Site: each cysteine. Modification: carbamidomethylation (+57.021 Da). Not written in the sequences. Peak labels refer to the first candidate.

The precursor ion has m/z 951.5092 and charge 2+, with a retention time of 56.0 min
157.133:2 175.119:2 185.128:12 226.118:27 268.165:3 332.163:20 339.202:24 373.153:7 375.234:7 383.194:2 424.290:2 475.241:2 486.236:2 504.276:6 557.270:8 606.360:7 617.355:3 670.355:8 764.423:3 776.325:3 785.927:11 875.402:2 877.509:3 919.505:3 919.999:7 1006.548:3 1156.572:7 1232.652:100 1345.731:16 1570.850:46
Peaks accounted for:
175.119,y1
375.234,y3
504.276,y4
617.355,y5
764.423,y6
877.509,y7
1006.548,y8
1232.652,y10
1345.731,y11
1570.850,y13
785.927,y13^2
185.128,b2
332.163,b3
557.270,b5
670.355,b6
268.165,b3-CH4SO
606.360,b6-CH4SO
157.133,a2
919.505,parent-CH4SO^2
226.118,PQ internal
339.202,PQL internal
373.153,M[+15.9949]PQ internal
486.236,M[+15.9949]PQL internal
919.999,parent-CH4SO^2 M+1
Likeliest peptide: LAM[+15.9949]PQLPEELFLESLR (prob. 99%)
Modifications: oxidation on M3; Elemental formula: C86H140N20O26S; Calculated monoisotopic mass: 1900.9968 Da; Error: +3.7 ppm; Intensity explained: 95%; Bonds covered: 11 of 15; Source protein: Branched-chain-amino-acid aminotransferase (RAM_11100, A0A9R0U7N7); Protein positions: 77-92; Species: Amycolatopsis mediterranei; Precursor neutral mass: 1901.004 Da

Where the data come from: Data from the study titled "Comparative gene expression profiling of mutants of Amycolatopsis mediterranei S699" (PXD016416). Organism of origin: Amycolatopsis mediterranei S699. Recorded for this sample: material: cells. Peptides were produced with trypsin as the protease. The instrument used was Q Exactive.